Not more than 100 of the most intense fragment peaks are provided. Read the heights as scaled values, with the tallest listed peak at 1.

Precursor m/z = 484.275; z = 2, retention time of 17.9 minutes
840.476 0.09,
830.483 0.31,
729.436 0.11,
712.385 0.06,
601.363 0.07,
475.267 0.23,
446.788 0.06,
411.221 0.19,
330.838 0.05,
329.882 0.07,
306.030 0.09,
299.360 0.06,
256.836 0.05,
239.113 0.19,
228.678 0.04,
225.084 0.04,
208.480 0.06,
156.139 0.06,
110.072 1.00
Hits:
#1 HTQALNRK: 90%
Modified residues: none | Calculated monoisotopic mass: 966.5359 Da | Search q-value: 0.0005 | Taxon: Homo sapiens | Neutral mass: 966.535 Da | Order taken from the database: Q3-R7
Fragment assignments: 729.436 is y6, 830.483 is y7 +T, 239.113 is b2 +HT, 411.221 is b7²⁺, 475.267 is parent-H2O²⁺, 110.072 is imm. H

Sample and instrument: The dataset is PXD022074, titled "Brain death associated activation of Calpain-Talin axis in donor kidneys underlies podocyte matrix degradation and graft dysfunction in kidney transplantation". The sample was obtained from Homo sapiens. Proteins were proteolysed with trypsin. Run on Q Exactive HF.